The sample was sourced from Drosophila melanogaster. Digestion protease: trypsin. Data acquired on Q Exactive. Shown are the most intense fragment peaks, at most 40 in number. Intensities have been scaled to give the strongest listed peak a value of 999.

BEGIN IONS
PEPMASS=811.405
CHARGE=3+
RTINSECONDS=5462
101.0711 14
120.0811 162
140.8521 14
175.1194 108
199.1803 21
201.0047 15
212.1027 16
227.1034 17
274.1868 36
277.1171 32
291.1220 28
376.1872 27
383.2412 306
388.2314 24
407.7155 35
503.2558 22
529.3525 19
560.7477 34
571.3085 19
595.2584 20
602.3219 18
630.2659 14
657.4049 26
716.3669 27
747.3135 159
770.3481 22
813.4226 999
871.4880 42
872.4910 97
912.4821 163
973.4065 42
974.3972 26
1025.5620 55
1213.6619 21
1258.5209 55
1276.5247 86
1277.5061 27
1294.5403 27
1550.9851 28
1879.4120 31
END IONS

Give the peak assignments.
ion	m/z
y1 +R	175.12
y2 +V	274.19
y3 +N	388.23
y4 +D	503.26
y5 +V	602.32
y6 +N	716.37
y7 +P	813.42
y8 +V	912.48
y9 +L	1025.56
b6	747.31
b8 +PE	973.41
b11 +FSS	1294.54
b11-18	1276.52
internal PN	212.10
internal PE	227.10
internal EF	277.12
F immonium	120.08

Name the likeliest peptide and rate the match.
YPEDEIPEFSSILVPNVDNVR
Reliability: confident

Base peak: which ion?
The signal at m/z 813.4226 is annotated y7: the last 7 residues (PNVDNVR), charge 1+.

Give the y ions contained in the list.
y1, y2, y3, y4, y5, y6, y7, y8 and y9.